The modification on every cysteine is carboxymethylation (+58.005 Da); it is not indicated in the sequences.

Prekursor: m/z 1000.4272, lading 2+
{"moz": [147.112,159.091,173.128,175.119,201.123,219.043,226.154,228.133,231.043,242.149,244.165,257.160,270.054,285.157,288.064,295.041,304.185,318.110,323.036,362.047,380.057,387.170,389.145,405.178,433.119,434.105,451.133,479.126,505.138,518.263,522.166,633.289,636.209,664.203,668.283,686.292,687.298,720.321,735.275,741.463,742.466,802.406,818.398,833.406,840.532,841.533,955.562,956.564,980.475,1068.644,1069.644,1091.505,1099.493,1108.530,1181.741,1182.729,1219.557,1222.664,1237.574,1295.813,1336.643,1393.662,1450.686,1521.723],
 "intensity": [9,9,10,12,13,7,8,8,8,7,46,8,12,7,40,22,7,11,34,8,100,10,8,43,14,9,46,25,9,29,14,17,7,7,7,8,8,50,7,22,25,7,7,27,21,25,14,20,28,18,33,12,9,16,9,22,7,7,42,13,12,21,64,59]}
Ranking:
1. CCGVAGGVEQFISDICPK - 0.99
PTMs: only the fixed ones; Theoretical neutral mass: 1998.8373 Da; Backbone bonds with an ion: 16 of 17; Neutral mass: 1998.840 Da; Termini: one end was not made by the enzyme; Residues whose order the peaks leave open: none
Peaks accounted for:
380.057	b3
1450.686	y13
1521.723	y14
720.321	y6
244.165	y2
451.133	a4
405.178	y3
1237.574	y10
323.036	b2
518.263	y4
980.475	y8
833.406	y7
479.126	b4
295.041	a2
1393.662	y12
633.289	y5
1108.530	y9
201.123	int IS
1336.643	y11
1091.505	y9-NH3
318.110	int CGV
173.128	int IS-CO
387.170	y3-H2O
147.112	y1
389.145	int CGVA
362.047	b3-H2O
228.133	int GVA
226.154	y2-H2O
1219.557	y10-H2O
636.209	a7
664.203	b7
219.043	int CG
285.157	int GVAG

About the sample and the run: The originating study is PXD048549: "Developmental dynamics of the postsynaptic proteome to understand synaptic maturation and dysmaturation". The study covers Callithrix jacchus and Mus musculus. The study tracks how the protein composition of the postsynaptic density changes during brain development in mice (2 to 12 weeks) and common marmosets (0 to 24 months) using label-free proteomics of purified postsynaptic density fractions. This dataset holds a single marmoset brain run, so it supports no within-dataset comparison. Experimental condition: health: normal; time: adult; extract: postsynaptic density fraction. Proteins were subjected to digestion with trypsin. MS instrument: Q Exactive HF-X | fragmentation: HCD.